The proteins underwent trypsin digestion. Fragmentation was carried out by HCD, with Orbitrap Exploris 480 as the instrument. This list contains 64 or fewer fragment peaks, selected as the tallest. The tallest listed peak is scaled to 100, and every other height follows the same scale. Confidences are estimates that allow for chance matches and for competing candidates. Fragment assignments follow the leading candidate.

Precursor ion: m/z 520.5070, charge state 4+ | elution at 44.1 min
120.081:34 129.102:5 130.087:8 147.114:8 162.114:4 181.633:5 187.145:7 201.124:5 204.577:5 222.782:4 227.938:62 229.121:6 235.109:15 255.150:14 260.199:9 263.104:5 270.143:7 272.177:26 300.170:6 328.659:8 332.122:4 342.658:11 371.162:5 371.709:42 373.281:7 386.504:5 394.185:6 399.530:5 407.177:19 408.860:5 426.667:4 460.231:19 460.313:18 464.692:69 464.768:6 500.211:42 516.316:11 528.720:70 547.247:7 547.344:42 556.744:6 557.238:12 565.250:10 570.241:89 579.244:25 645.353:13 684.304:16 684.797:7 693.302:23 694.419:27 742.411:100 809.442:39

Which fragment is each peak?
120.081: immonium F
129.102: y1-H2O
130.087: y1-NH3
147.114: y1
187.145: y3++
201.124: internal SL
235.109: internal FS
260.199: y2
263.104: internal DF
342.658: b6++
373.281: y3
386.504: b11+++
407.177: b7++
460.313: y4
464.692: b8++
500.211: b9++
528.720: b10++
547.247: b5
547.344: y5
570.241: b11-H2O++
579.244: b11++
684.304: b6
684.797: b13-NH3++
693.302: b13++
694.419: y6
809.442: y7

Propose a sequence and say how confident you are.
* RTSDSHEDAGTLDFSSLLK: firm